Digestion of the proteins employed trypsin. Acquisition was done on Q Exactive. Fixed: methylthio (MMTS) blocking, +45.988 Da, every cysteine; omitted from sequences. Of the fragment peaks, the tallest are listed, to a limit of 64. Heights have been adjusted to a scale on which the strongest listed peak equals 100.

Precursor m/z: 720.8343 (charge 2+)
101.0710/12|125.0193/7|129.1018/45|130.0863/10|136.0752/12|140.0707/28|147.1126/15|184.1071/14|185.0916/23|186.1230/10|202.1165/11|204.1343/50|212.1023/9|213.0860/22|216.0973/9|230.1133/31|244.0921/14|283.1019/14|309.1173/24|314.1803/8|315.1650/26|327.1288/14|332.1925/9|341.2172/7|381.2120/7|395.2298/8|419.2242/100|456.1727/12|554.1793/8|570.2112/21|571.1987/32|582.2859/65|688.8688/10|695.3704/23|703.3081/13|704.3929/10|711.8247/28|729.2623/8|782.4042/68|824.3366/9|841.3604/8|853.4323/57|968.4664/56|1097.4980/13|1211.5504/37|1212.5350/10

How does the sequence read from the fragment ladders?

The precursor ion at m/z 720.8343 carries charge 2+, so its neutral mass is 1439.654 Da.

For the y series, read from the C-terminus and start from water plus a proton (19.018):
y1 147.1126: +128.0948 = K
y2 204.1343: +57.0217 = G
y3 332.1925: +128.0582 = Q
y4 419.2242: +87.0317 = S
y5 582.2859: +163.0617 = Y
y6 695.3704: +113.0845 = L/I
y7 782.4042: +87.0338 = S
y8 853.4323: +71.0281 = A
y9 968.4664: +115.0341 = D
y11 1211.5504: +243.0840 = a gap that could be D + Q, or E + N, or G + W
Subtract the last y ion from the whole peptide (MH+): 229.11 = a gap that could be Q + T

Sequence with mass gaps: {229.11}{243.0840}DASLYSQGK. Leu and Ile weigh the same, so both are written L.

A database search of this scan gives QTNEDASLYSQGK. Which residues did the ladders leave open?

QT accounts for the 229.11 gap (calc. 229.106).
NE accounts for the 243.0840 gap (calc. 243.086).
The whole peptide comes to 1439.653 Da, against 1439.654 measured.

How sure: near certain, 99%
Explained peaks:
101.0710	a1
129.1018	y1-H2O
130.0863	y1-NH3
136.0752	Y immonium
147.1126	y1
186.1230	y2-H2O
202.1165	a2
204.1343	y2
212.1023	b2-H2O
213.0860	b2-NH3
216.0973	internal TN
230.1133	b2
244.0921	internal NE
314.1803	y3-H2O
315.1650	y3-NH3
327.1288	b3-NH3
332.1925	y3
419.2242	y4
456.1727	b4-NH3
570.2112	b5-H2O
571.1987	b5-NH3
582.2859	y5
695.3704	y6
711.8247	p-H2O++
729.2623	b7-NH3
782.4042	y7
841.3604	b8-H2O
853.4323	y8
968.4664	y9
1211.5504	y11